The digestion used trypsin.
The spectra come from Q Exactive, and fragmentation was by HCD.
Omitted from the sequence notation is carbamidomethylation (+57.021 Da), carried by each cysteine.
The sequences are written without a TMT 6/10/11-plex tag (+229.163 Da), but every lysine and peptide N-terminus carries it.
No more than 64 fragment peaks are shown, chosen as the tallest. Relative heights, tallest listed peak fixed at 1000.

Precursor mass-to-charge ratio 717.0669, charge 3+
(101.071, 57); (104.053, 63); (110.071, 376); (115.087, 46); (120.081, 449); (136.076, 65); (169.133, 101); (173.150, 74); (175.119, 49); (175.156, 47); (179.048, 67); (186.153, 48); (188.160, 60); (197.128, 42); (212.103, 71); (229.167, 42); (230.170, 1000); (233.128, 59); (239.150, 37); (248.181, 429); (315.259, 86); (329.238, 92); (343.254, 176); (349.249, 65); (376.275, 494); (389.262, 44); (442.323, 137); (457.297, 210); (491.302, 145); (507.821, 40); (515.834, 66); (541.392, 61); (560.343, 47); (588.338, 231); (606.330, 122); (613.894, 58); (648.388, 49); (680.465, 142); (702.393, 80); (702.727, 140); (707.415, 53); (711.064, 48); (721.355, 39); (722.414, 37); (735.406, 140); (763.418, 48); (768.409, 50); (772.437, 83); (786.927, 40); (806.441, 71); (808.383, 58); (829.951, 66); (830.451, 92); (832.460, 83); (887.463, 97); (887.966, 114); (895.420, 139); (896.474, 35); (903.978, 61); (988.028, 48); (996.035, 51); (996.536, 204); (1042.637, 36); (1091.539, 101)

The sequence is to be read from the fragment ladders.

The uncharged mass of the precursor at m/z 717.0669 (3+) is 2148.179 Da.

Stepping through the y ions from the C-terminus, beginning from water plus a proton (19.018):
y1 376.275: +357.257 = K(+229.16)
y2 491.302: +115.027 = D
y3 606.330: +115.028 = D
y4 721.355: +115.025 = D
y5 808.383: +87.028 = S
y6 895.420: +87.037 = S
y8 1091.539: +196.119 = possibly P + V
The last y ion falls 1057.65 short of MH+, which corresponds to a gap, left open

Stepping through the b ions from the N-terminus, beginning from a proton (1.007):
b1 343.254: +342.247 = L/I with the terminal +229.16
b2 442.323: +99.069 = V
b3 541.392: +99.069 = V

Given the precursor mass, the b ion at 541.392 and the y ion at 1091.539 break bonds that are 517.26 apart: a gap, left open

So far the sequence reads LVV(517.26 Da)(196.119 Da)SSDDDK, with masses in place of the unread parts. L is written for L/I.

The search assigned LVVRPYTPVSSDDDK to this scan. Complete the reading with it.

RPYT weighs 517.265, for the gap of 517.26.
PV weighs 196.121, for the gap of 196.119.
Whole peptide: calculated 2148.183 Da, measured 2148.179.

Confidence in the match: near certain, 99%
Peak annotations: 136.08 (Y immonium), 230.17 (intact tag), 315.26 (a1), 343.25 (b1), 349.25 (b4^2), 376.28 (y1), 389.26 (b5-NH3^2), 442.32 (b2), 491.30 (y2), 541.39 (b3), 606.33 (y3), 680.47 (b4-NH3), 711.06 (p-H2O^3), 721.36 (y4), 772.44 (b12^2), 808.38 (y5), 829.95 (b13^2), 830.45 (b13^2 iso1), 887.46 (b14^2), 887.97 (b14^2 iso1), 895.42 (y6), 903.98 (y14^2), 1091.54 (y8)
Looks chimeric with: VQMFAPNADQMHVVNHCEGKPTEEK, charge 5, m/z 717.57; its peaks: 457.30 (b2), 588.34 (b3), 735.41 (b4), 806.44 (b5), 832.46 (y5)